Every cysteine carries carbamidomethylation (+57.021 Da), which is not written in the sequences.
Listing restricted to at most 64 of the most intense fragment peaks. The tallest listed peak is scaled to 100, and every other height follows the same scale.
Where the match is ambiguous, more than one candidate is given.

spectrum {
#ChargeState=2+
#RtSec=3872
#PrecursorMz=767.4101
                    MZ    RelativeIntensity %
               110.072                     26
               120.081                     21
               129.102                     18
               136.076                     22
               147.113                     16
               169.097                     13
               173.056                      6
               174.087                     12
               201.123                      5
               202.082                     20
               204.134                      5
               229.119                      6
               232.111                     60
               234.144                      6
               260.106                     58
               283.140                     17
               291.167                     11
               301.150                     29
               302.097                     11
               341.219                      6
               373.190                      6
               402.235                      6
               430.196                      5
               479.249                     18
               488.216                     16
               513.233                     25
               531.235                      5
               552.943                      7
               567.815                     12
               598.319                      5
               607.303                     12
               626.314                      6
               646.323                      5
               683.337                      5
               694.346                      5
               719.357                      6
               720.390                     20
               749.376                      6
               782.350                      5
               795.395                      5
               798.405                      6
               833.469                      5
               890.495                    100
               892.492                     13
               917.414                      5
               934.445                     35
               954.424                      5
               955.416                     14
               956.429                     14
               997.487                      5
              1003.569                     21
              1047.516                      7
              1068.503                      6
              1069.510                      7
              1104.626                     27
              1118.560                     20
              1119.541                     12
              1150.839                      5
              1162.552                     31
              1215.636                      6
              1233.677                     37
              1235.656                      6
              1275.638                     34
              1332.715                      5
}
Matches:
* NSVETIGLLQSTSGK, probability 99%
Formula: C64H112N18O25 | Monoisotopic mass: 1532.8046 Da | Source protein: Zinc finger protein 281 (ZNF281, Q9Y2X9) | Order not fixed by the main ion series: N1-S2, S11-T12
Labelled peaks:
147.11,y1
204.13,y2
291.17,y3
479.25,y5
607.30,y6
720.39,y7
833.47,y8
890.50,y9
1003.57,y10
1104.63,y11
1233.68,y12
1332.72,y13
202.08,b2
301.15,b3
430.20,b4
531.24,b5
129.10,y1-H2O
1215.64,y12-H2O
283.14,b3-H2O
513.23,b5-H2O
626.31,b6-H2O
683.34,b7-H2O
174.09,a2
201.12,internal VE-CO
229.12,internal VE

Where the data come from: The biological material was derived from Homo sapiens. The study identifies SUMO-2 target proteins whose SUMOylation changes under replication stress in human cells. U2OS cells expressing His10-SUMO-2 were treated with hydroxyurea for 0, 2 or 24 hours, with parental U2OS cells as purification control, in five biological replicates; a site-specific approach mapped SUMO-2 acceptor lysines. The sample: strain: U2OS; extract: His10-SUMO-2 conjugate purification (denaturing). The method of fragmentation was HCD.